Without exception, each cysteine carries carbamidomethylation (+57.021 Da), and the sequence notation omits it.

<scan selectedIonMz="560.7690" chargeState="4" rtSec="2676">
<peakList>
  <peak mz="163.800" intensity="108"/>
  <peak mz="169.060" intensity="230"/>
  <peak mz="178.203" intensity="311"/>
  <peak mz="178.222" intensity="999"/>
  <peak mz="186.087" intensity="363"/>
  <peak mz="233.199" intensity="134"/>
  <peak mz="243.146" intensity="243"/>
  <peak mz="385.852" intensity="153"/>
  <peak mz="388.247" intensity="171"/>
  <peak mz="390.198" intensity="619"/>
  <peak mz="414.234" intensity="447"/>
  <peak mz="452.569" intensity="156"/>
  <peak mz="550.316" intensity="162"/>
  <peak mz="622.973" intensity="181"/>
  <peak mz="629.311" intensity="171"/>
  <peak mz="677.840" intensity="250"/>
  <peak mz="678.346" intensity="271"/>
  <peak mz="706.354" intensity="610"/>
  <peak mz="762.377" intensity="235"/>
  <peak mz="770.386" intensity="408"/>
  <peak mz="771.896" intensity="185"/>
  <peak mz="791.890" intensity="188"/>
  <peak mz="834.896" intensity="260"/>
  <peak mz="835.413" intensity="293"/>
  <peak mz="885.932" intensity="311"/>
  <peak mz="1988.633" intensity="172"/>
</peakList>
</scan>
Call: GQMGPTEQGPYAK(+114.04)TYEGRR (confidence 90%)
Mods: a diglycine remnant of ubiquitin on K13; Chemical formula: C94H146N30O32S; Calculated mass: 2239.0440 Da; Intensity explained: 38%; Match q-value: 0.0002; Taxon: Homo sapiens; Neutral mass: 2239.047 Da; Residues whose order the peaks leave open: G1-Q2, M3-G4, P5-T6, Y11-E16, G17-R19
Explained peaks:
169.060,b2-NH3
186.087,b2
388.247,y3
622.973,y15^3+
629.311,y9^2+
677.840,y10^2+
678.346,y10^2+ 13C
706.354,y11^2+
770.386,y12^2+
834.896,y13^2+

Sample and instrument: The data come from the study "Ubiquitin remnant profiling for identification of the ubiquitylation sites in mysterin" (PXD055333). The biological source of the sample is Homo sapiens. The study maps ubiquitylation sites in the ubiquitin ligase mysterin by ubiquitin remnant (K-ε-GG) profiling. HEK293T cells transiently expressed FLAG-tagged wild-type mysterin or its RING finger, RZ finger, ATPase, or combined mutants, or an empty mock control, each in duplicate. Experimental condition: strain: HEK293T; material: cells; genotype: mysterin RING finger and RZ finger mutant (H4014N/H4509A) overexpression; extract: K-ε-GG ubiquitin remnant peptide enrichment. Proteins were subjected to digestion with trypsin. How were the spectra acquired? On Orbitrap Fusion Lumos, using HCD.